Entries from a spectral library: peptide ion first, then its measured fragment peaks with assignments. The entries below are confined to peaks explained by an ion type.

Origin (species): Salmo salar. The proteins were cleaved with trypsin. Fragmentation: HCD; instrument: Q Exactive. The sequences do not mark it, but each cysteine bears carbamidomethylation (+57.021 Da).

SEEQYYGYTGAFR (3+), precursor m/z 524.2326
101.07 22 imm Q
102.06 20 imm E
112.09 11 imm R-NH3
120.08 67 imm F
129.07 42 internal-GA
136.08 999 imm Y
158.09 33 y1-NH3
159.08 27 internal-TG
175.12 105 y1
189.09 130 a2
193.10 60 internal-YG-CO
199.07 22 b2-H2O
217.08 117 b2
221.09 22 internal-YG
230.11 27 internal-TGA
237.12 16 internal-YT-CO
240.10 65 internal-EQ-H2O
241.08 28 internal-EE-H2O
247.11 24 internal-YT-H2O
258.11 64 internal-EQ
259.09 10 internal-EE
264.13 16 internal-QY-CO
265.12 13 internal-YT
292.13 16 internal-QY
299.14 39 internal-YY-CO
305.16 39 y2-NH3
322.19 35 y2
327.13 15 internal-YY
328.11 13 b3-H2O
346.12 34 b3
348.68 12 y6-H2O 2+
376.20 11 y3-NH3
377.19 26 y7-H2O 2+
384.16 12 internal-YYG
393.22 39 y3
450.25 242 y4
458.72 12 y8-H2O 2+
474.18 27 b4
551.29 224 y5
637.24 29 b5
696.34 15 y6-H2O
714.36 38 y6
753.37 59 y7-H2O
771.38 117 y7
857.33 11 b7
916.43 24 y8-H2O
934.43 12 y8
Confidence: 99%

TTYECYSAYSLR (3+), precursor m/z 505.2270
102.06 55 imm E
133.04 99 imm C(cam)
136.08 999 imm Y
175.11 43 a2
175.12 122 y1
185.09 31 b2-H2O
203.10 49 b2
348.16 32 b3-H2O
375.24 110 y3
453.15 40 internal-YEC
521.27 38 y4-NH3
538.30 189 y4
609.33 125 y5
696.37 150 y6
859.43 41 y7
Confidence: 99%

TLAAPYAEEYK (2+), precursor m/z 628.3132
115.09 18 internal-AA-CO
129.10 18 y1-H2O
136.08 36 imm Y
143.08 24 internal-AA
185.13 28 internal-LA
187.14 999 a2
215.14 534 b2
233.13 44 internal-PY-CO
261.12 46 internal-PY
268.17 31 b3-H2O
286.18 387 b3
310.18 36 y2
330.13 29 internal-AEE
332.16 49 internal-APY
357.21 30 b4
421.21 23 y3-H2O
450.21 97 y7 2+
461.20 64 internal-PYAE
568.26 38 y4
590.25 94 internal-PYAEE
639.30 40 y5
802.36 45 y6
899.41 302 y7
970.44 75 y8
1041.49 142 y9
Confidence: 99%